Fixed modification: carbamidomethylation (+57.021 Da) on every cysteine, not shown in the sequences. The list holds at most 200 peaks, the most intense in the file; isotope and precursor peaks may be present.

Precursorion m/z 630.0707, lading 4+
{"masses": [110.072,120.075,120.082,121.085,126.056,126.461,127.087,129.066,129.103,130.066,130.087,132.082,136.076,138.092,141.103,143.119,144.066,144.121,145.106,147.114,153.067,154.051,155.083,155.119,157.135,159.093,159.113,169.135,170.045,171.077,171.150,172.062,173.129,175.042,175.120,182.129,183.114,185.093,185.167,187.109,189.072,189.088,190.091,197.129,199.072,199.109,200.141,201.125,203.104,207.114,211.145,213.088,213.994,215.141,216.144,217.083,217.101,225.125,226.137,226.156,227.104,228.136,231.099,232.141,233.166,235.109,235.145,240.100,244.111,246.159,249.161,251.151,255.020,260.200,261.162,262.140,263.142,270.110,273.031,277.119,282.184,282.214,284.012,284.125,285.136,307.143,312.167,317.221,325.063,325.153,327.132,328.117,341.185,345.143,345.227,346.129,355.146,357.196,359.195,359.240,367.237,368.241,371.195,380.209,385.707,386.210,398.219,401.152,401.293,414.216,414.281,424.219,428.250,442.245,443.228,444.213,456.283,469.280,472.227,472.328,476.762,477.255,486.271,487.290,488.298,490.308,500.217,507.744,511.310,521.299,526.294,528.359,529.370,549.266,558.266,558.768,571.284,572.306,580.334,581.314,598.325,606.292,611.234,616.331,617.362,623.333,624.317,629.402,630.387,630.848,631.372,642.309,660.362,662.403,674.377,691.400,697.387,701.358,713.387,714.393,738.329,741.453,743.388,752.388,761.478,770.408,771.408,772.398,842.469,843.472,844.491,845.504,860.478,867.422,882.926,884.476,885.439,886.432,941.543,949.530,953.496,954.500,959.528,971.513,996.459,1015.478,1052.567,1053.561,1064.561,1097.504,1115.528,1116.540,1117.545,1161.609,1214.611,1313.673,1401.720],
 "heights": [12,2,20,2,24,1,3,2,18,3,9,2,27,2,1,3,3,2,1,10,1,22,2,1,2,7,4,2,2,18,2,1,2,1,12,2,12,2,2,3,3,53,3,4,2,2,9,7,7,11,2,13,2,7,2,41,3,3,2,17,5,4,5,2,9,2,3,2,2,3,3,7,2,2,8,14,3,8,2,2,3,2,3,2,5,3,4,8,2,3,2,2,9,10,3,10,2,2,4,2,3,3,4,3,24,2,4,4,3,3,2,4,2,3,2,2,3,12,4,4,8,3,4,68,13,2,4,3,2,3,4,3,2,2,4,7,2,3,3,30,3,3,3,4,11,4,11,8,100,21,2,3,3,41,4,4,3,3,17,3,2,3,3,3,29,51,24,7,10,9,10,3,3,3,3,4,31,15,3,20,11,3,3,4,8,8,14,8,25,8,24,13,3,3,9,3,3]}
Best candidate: SEQVYLHFLSVVTEDGPEPKDK
Certainty: firm
Modifications: none
Molecular formula: C113H173N27O38
Monoisotopic mass: 2516.2435 Da
Error: +4.1 ppm
Identified fragments:
- 147.114: y1
- 262.140: y2
- 487.290: y4
- 616.331: y5
- 713.387: y6
- 357.196: y6^2+
- 770.408: y7
- 385.707: y7^2+
- 885.439: y8
- 443.228: y8^2+
- 507.744: y9^2+
- 1115.528: y10
- 558.266: y10^2+
- 1214.611: y11
- 1313.673: y12
- 217.083: b2
- 345.143: b3
- 444.213: b4
- 129.103: y1-18
- 130.087: y1-17
- 187.109: y3-17^2+
- 469.280: y4-18
- 235.145: y4-18^2+
- 598.325: y5-18
- 867.422: y8-18
- 996.459: y9-18
- 1097.504: y10-18
- 549.266: y10-18^2+
- 199.072: b2-18
- 327.132: b3-18
- 328.117: b3-17
- 743.388: b13-18^2+
- 189.088: a2
- 127.087: internal-GP-28
- 155.083: internal-GP
- 173.129: internal-LS-28
- 183.114: internal-LS-18
- 199.109: internal-PE-28
- 200.141: internal-QV-28
- 201.125: internal-LS
- 203.104: internal-TE-28
- 213.088: internal-TE-18
- 226.156: internal-PK
- 227.104: internal-PE
- 228.136: internal-QV
- 231.099: internal-TE
- 233.166: internal-FL-28
- 251.151: internal-LH
- 261.162: internal-FL
- 263.142: internal-VY
- 270.110: internal-DGP
- 284.125: internal-GPE
- 285.136: internal-HF
- 341.185: internal-PKD
- 346.129: internal-TED
- 398.219: internal-LHF
- 414.216: internal-YLH
- 110.072: immonium H
- 120.082: immonium F
- 136.076: immonium Y
- 121.085: immonium F iso1
- 190.091: a2 iso1
- 386.210: y7^2+ iso1
- 488.298: y4 iso1
- 714.393: y6 iso1
- 771.408: y7 iso1
- 1116.540: y10 iso1
- 1117.545: y10 iso2

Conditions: The material is from Homo sapiens. Proteolysis: trypsin. For these spectra the fragmentation method was HCD.